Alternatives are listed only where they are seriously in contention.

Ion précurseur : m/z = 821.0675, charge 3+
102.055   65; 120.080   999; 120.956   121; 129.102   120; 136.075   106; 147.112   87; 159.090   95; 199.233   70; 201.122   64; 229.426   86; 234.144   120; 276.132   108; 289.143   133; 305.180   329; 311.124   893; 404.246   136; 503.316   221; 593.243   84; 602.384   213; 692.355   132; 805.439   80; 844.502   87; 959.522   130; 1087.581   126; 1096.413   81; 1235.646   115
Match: FDDQGFSSTEIFQDELVVVASK 0.90
Formula: C110H165N25O39; Calculated monoisotopic mass: 2460.1697 Da; Precursor mass error: +4.5 ppm; Matched intensity: 59%; Bond coverage: 9 of 21; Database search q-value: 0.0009; Protein match: Transcriptional regulator, LysR family (VC_2485, Q9KP88); Residues: 174-195; Species: Vibrio cholerae; Neutral mass: 2460.181 Da; Order not shown by the fragments: F1-F12, E15-L16
Interpreted peaks: 147.112: y1, 234.144: y2, 305.180: y3, 404.246: y4, 503.316: y5, 602.384: y6, 844.502: y8, 959.522: y9, 1087.581: y10, 129.102: y1-H2O, 1096.413: b10-H2O, 276.132: int. FQ, 102.055: Imm-E, 120.080: Imm-F

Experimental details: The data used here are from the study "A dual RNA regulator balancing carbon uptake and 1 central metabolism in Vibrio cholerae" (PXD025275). Species: Vibrio cholerae O1 biovar El Tor str. N16961. The sample: material: cell lysate immunoprecipitate; genotype: wild type with empty vector control; treatment: anti-FLAG pull-down; medium: LB; time: mid-log phase. The protease used was trypsin. The fragmentation method was HCD, and the measurements were made on Q Exactive Plus.